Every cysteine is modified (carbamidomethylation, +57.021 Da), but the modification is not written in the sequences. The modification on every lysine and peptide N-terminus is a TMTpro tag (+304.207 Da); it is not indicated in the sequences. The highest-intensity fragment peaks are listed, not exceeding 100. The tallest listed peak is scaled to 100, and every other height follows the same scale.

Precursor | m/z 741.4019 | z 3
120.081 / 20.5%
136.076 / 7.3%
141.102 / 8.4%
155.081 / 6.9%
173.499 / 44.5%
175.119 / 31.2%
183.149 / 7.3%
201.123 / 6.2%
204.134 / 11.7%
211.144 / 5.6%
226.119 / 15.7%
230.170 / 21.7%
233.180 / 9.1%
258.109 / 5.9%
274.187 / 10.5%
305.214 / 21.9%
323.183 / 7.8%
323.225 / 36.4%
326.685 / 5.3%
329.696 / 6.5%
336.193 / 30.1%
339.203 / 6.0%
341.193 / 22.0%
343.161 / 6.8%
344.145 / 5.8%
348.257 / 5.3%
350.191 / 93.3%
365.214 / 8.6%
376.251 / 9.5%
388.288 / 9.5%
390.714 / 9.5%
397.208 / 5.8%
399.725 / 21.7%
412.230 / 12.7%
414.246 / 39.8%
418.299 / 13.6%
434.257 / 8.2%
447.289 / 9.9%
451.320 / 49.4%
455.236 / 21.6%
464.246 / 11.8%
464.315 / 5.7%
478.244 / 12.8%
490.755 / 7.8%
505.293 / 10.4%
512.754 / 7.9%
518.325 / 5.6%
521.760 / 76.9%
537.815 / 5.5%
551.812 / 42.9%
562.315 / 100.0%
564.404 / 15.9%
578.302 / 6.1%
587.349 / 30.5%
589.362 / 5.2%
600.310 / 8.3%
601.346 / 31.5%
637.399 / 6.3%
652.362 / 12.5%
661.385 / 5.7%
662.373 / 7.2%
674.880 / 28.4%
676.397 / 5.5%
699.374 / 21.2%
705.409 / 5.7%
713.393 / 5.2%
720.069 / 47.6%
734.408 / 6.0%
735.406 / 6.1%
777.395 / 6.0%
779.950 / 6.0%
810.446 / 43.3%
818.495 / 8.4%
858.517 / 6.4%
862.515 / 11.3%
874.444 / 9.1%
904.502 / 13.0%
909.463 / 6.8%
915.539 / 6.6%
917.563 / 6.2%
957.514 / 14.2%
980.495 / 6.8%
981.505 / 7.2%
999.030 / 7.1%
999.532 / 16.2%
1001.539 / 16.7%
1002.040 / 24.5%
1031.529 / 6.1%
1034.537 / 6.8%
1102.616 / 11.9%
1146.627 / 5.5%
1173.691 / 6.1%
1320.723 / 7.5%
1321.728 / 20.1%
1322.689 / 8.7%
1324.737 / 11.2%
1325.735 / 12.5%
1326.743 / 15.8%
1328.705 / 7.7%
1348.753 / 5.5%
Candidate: ERPTSLNVFPLADGM[Oxidation]VR
Confidence in the match: 0.90
Elemental formula: C91[13C]7H161N25[15N]2O29S | Bond coverage: 9 of 16 | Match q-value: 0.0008 | Protein match: C-Jun-amino-terminal kinase-interacting protein 3 (Mapk8ip3, E9PSK7) | Residues: 204-220
Fragment matches: immonium F = 120.081, y1 = 175.119, y2 = 274.187, whole tag = 305.214, y4-CH4SO = 414.246, b1 = 434.257, y4 = 478.244, b7++ = 551.812, y6-CH4SO = 600.310, b8++ = 601.346, b9++ = 674.880, y7-CH4SO = 713.393, p-CH4SO+++ = 720.069, y7 = 777.395, b11++ = 779.950, y8-CH4SO = 810.446, y8 = 874.444, y9-CH4SO = 957.514, b7 = 1102.616, b9 = 1348.753

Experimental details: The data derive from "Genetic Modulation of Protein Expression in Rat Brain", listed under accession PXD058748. The biological source of the sample is Rattus norvegicus. Sample details: material: whole brain. Protease: trypsin. MS2 spectra: HCD, acquired on Orbitrap Fusion.